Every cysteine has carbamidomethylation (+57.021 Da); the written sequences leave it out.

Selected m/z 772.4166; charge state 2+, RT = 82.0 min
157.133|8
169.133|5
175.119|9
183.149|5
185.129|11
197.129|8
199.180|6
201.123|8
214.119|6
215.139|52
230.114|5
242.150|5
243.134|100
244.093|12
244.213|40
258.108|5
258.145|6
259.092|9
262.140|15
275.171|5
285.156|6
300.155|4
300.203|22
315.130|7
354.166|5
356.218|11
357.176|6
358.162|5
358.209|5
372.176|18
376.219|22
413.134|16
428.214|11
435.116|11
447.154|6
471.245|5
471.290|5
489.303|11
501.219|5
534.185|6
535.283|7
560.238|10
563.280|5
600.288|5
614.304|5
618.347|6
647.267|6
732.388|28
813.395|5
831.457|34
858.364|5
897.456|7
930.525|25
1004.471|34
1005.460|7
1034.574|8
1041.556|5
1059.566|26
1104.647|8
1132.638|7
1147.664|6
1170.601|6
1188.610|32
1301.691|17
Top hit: LEIEEVVNELTQK
Probability correct: 99%
Chemical formula: C67H114N16O25
Calculated monoisotopic mass: 1542.8141 Da
Precursor error: +2.9 ppm
Share of listed intensity explained: 59%
Bonds covered: 10 of 12
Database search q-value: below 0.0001
Source protein: Conserved oligomeric Golgi complex subunit 2 (EHI_137750, C4LZD8)
Position in protein: 100-112
Peak labels: {"214.119": "int VN", "215.139": "a2+", "230.114": "int TQ", "243.134": "b2+", "244.093": "int NE", "258.145": "y2-NH3+", "259.092": "int EE", "275.171": "y2+", "354.166": "int EIE-H2O", "356.218": "b3+", "357.176": "int NEL", "358.162": "int EEV", "358.209": "y3-H2O+", "372.176": "int EIE", "376.219": "y3+", "471.245": "int IEEV", "471.290": "y4-H2O+", "489.303": "y4+", "501.219": "int EIEE", "614.304": "b5+", "618.347": "y5+", "732.388": "y6+", "831.457": "y7+", "930.525": "y8+", "1041.556": "y9-H2O+", "1059.566": "y9+", "1170.601": "y10-H2O+", "1188.610": "y10+", "1301.691": "y11+"}

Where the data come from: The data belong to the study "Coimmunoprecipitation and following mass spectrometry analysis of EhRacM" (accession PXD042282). The specimen is from Entamoeba histolytica HM-1:IMSS. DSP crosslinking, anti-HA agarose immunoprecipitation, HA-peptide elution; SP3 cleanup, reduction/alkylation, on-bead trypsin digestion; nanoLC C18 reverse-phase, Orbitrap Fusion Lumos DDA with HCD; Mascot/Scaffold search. The peptides come from proteins digested with trypsin. The instrument used was Orbitrap Fusion Lumos.